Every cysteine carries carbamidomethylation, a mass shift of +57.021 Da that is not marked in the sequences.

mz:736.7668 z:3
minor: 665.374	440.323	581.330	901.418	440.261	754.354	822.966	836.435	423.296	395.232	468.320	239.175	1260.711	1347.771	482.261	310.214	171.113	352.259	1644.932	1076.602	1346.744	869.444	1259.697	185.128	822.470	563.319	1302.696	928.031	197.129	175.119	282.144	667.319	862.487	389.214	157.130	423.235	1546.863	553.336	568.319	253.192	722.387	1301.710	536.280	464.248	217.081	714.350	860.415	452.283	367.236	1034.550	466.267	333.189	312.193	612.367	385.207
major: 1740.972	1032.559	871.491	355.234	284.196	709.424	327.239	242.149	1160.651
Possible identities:
1) LGLAIPPSLSVKPVGNPGAPPAR (confident, 99%)
Chemical formula: C101H170N28O27; Theoretical neutral mass: 2207.2790 Da; Error: -0.2 ppm; Matched intensity: 66%; Backbone bonds with an ion: 14 of 22; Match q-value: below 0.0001; Protein match: MEK1 (mek1, A0A8S8ZES9); Location: 60-82; Taxon: Sordaria macrospora; Observed mass: 2207.279 Da
Ion assignments:
- 171.113: b2
- 175.119: y1
- 185.128: internal LA
- 197.129: internal PV
- 242.149: internal GLA
- 282.144: internal PPS
- 284.196: b3
- 327.239: a4
- 333.189: y7^2+
- 355.234: b4
- 385.207: internal PSLS
- 423.235: y4-17
- 440.261: y4
- 440.323: a5
- 468.320: b5
- 482.261: internal PPSLS
- 568.319: y6
- 581.330: internal PPSLSV
- 612.367: internal PSLSVK
- 665.374: y7
- 822.470: y17^2+
- 836.435: y9
- 862.487: y18-17^2+
- 1032.559: y11
- 1160.651: y12
- 1346.744: y14
- 1546.863: y16
- 1740.972: y18
Probable co-eluting peptide: SEEKPAAFSSSSVFSMFGGGAK (3+, m/z 736.68): b2 217.081, y5 389.214, y6 536.280, y7 667.319, y8 754.354, b8 860.415, y9 901.418

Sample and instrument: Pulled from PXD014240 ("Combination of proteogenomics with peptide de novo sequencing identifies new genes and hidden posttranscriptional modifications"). The sample is from Sordaria macrospora. The enzyme used for digestion was trypsin.